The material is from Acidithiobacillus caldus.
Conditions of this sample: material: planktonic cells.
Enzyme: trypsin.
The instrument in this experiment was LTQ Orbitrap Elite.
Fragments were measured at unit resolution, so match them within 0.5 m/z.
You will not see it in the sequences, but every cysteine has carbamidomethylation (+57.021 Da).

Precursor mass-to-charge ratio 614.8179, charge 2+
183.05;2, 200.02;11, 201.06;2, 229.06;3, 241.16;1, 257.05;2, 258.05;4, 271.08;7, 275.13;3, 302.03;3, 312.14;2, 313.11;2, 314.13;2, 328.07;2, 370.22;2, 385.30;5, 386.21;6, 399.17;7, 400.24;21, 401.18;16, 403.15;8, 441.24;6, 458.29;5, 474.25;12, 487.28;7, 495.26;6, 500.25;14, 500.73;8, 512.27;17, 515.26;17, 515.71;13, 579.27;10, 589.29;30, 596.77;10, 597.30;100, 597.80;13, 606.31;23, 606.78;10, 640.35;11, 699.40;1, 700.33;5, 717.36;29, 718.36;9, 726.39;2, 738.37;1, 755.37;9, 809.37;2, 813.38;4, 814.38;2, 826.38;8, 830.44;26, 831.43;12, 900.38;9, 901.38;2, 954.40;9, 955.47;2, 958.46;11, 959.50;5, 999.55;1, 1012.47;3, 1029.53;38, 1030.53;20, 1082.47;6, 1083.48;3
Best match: AQAQLQDAQQK
P(correct): 0.99
Modifications: none | Calculated monoisotopic mass: 1227.6208 Da | Precursor mass error: +0.4 ppm | Share of listed intensity explained: 58% | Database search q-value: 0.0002 | Protein match: Exodeoxyribonuclease 7 small subunit (xseB, A0A1E7Z0X9) | Taxon: Acidithiobacillus caldus | Residues whose order the peaks leave open: none
Ion assignments: b2-NH3 = 183.05 | b2 = 200.02 | y2-NH3 = 258.05 | b3 = 271.08 | y2 = 275.13 | y3-H2O = 385.30 | y3-NH3 = 386.21 | b4 = 399.17 | y3 = 403.15 | y4 = 474.25 | b5-NH3 = 495.26 | b5 = 512.27 | y9²⁺ = 515.26 | y10²⁺ = 579.27 | y5 = 589.29 | prec-NH3²⁺ = 606.78 | b6 = 640.35 | y6-H2O = 699.40 | y6-NH3 = 700.33 | y6 = 717.36 | y6 M+1 = 718.36 | b7-NH3 = 738.37 | b7 = 755.37 | b8-NH3 = 809.37 | y7-NH3 = 813.38 | y7-NH3 M+1 = 814.38 | b8 = 826.38 | y7 = 830.44 | y7 M+1 = 831.43 | b9 = 954.40 | b9 M+1 = 955.47 | y8 = 958.46 | y8 M+1 = 959.50 | y9-NH3 = 1012.47 | y9 = 1029.53 | y9 M+1 = 1030.53 | b10 = 1082.47 | b10 M+1 = 1083.48